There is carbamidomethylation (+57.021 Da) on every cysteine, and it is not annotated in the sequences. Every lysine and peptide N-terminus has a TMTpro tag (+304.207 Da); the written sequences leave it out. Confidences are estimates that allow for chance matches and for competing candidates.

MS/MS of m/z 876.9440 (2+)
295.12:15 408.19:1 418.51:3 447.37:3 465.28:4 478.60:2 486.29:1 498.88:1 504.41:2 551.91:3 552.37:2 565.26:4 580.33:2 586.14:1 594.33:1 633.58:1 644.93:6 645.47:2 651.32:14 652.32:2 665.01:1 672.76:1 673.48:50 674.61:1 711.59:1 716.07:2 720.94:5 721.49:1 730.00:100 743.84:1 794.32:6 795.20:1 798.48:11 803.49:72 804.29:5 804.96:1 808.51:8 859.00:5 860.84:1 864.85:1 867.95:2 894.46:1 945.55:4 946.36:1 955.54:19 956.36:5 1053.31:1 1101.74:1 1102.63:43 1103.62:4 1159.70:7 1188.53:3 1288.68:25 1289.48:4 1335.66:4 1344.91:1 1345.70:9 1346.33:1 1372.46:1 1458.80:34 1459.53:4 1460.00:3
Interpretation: LFDQFFGEGLFE (confident, 99%)
Modifications: only the fixed ones
Monoisotopic mass: 1751.8731 Da
Error: +0.2 ppm
Protein: Alpha-crystallin A chain (Cryaa, P24622)
Species: Mus musculus
Precursor neutral mass: 1751.873 Da
Stretches of unproven order: D3-Q4, F11-E12
What each peak is:
295.12 15 y2
408.19 1 unknown
418.51 3 b1
447.37 3 y4-H2O
465.28 4 y4
478.60 2 unknown
486.29 1 unknown
498.88 1 unknown
504.41 2 unknown
551.91 3 unknown
552.37 2 unknown
565.26 4 b2
580.33 2 unknown
586.14 1 unknown
594.33 1 y5
633.58 1 unknown
644.93 6 unknown
645.47 2 unknown
651.32 14 y6
652.32 2 y6 iso1
665.01 1 unknown
672.76 1 unknown
673.48 50 unknown
674.61 1 unknown
711.59 1 unknown
716.07 2 unknown
720.94 5 unknown
721.49 1 unknown
730.00 100 unknown
743.84 1 unknown
794.32 6 unknown
795.20 1 unknown
798.48 11 y7
803.49 72 unknown
804.29 5 unknown
804.96 1 unknown
808.51 8 b4
859.00 5 unknown
860.84 1 unknown
864.85 1 unknown
867.95 2 prec-H2O²⁺
894.46 1 unknown
945.55 4 y8
946.36 1 y8 iso1
955.54 19 b5
956.36 5 b5 iso1
1053.31 1 unknown
1101.74 1 unknown
1102.63 43 b6
1103.62 4 b6 iso1
1159.70 7 b7
1188.53 3 y10
1288.68 25 b8
1289.48 4 b8 iso1
1335.66 4 y11
1344.91 1 unknown
1345.70 9 b9
1346.33 1 unknown
1372.46 1 unknown
1458.80 34 b10
1459.53 4 unknown
1460.00 3 unknown

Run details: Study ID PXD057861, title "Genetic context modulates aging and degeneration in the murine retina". Derived from Mus musculus. Conditions of this sample: material: retina; mixed conditions: nine mouse strains at 4, 12 and 18 months, both sexes, plus pooled carrier channel. The enzyme used for digestion was trypsin. Tandem mass spectra were obtained on Orbitrap Eclipse by means of CID fragmentation. Expect fragment mass errors of up to 0.5 m/z.